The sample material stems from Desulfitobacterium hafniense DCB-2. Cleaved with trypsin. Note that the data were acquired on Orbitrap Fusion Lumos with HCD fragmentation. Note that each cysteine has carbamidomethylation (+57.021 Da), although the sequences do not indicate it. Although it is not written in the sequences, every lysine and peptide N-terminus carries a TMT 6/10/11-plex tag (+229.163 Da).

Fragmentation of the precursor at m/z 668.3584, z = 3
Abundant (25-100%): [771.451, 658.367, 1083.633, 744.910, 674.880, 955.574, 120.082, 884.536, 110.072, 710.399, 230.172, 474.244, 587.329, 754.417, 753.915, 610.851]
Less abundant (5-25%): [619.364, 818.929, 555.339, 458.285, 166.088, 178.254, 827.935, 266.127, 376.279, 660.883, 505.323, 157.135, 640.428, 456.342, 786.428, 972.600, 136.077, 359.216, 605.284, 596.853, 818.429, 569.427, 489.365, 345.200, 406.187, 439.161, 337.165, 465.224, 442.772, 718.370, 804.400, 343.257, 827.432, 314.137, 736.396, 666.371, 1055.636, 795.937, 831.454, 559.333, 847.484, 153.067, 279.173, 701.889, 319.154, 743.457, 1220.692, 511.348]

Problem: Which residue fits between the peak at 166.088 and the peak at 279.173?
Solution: The residue mass of leucine or isoleucine (L/I) is 113.084, which matches the gap of 113.085.

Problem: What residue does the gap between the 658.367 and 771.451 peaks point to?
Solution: Taking the difference yields 113.084, in agreement with leucine or isoleucine (L/I), residue mass 113.084.

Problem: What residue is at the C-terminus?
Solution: F (phenylalanine).

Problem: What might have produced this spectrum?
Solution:
1. EDLALLAQHQASM[Oxidation]AIF 0.99

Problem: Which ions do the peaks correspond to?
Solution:
  110.072 imm. H
  120.082 imm. F
  166.088 y1
  230.172 tag ion
  266.127 int QH
  279.173 y2
  337.165 int AQH
  359.216 b1
  465.224 int AQHQ
  474.244 b2
  559.333 a3
  587.329 b3
  610.851 b9 2+
  658.367 b4
  666.371 b10-NH3 2+
  674.880 b10 2+
  701.889 b11-NH3 2+
  710.399 b11 2+
  743.457 a5
  744.910 b12-H2O 2+
  753.915 b12 2+
  754.417 b12 2+ isotope
  771.451 b5
  818.429 b13-H2O 2+
  827.432 b13 2+
  884.536 b6
  955.574 b7
  1055.636 a8
  1083.633 b8
  1220.692 b9

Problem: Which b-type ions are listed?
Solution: b1, b2, b3, b4, b5, b6, b7, b8, b9, b10, b11, b12 and b13.

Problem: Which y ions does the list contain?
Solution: y1 and y2.

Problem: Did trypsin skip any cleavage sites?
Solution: No site was missed.